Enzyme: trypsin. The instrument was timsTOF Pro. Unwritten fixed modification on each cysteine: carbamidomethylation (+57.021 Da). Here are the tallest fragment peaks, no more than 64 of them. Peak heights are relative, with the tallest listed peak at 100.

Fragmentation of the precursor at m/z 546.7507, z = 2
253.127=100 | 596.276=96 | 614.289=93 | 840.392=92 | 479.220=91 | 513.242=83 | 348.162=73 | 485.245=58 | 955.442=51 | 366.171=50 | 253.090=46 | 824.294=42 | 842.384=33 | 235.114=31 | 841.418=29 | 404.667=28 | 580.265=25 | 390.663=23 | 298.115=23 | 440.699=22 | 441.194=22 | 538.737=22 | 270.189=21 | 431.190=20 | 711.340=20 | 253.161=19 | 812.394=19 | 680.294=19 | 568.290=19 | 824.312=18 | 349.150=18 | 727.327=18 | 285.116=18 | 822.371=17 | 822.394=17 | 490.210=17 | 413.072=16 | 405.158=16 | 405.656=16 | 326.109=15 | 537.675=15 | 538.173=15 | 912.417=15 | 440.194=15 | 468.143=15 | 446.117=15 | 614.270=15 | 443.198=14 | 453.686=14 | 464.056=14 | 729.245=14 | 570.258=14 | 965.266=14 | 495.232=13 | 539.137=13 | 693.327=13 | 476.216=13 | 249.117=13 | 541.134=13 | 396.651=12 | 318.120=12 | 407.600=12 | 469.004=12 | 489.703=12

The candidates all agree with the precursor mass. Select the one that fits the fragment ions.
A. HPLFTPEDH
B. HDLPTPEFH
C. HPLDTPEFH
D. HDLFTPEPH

D, sequence HDLFTPEPH. Match counts for b and y ions: 1 for A, 4 for B, 1 for C and 11 for D.

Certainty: secure
Annotation:
y2-H2O	235.114
b2	253.090
y2	253.127
b3-H2O	348.162
b3	366.171
y4	479.220
a4	485.245
b4-H2O	495.232
b4	513.242
y5	580.265
b5-H2O	596.276
b5	614.289
b6-H2O	693.327
b6	711.340
y6	727.327
b7-H2O	822.371
y7-H2O	822.394
b7	840.392
y8	955.442